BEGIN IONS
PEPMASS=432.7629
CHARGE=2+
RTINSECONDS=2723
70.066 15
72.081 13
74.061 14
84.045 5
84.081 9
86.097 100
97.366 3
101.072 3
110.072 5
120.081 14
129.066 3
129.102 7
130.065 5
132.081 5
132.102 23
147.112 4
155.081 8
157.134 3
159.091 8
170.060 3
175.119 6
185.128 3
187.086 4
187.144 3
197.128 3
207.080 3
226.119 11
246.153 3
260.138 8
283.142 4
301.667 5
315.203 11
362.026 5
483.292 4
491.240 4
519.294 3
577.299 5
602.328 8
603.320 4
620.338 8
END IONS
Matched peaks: 132.102 -> y1 +L | 519.294 -> b4 | 620.338 -> b5 +T | 602.328 -> b5-H2O | 603.320 -> b5-NH3 | 301.667 -> b5-H2O^2+ | 72.081 -> immonium V | 74.061 -> immonium T | 84.045 -> immonium Q-NH3 | 84.081 -> immonium K-NH3 | 86.097 -> immonium L/I | 101.072 -> immonium Q
Rank 1: KYVQTLL (85%) or something unlisted (15%)
Modifications: none | Calculated monoisotopic mass: 863.5117 Da | Matched intensity: 55% | Cleavages seen: 3 of 6 | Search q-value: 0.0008 | From protein: Polysaccharide biosynthesis protein CapD (Pden_0093, A1AY66) | Location: 19-25 | Organism: Paracoccus denitrificans | Observed mass: 863.511 Da | Cleavage: one end was not made by the enzyme

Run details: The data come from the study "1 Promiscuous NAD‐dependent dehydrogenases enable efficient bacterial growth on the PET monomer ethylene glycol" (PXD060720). The sample comes from Paracoccus denitrificans SD1. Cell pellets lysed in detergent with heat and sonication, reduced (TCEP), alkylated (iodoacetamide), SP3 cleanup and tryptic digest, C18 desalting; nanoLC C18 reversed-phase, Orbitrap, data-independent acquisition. The proteins had been digested by trypsin. The mass spectrometer used was Orbitrap Exploris 480, with HCD as the fragmentation method.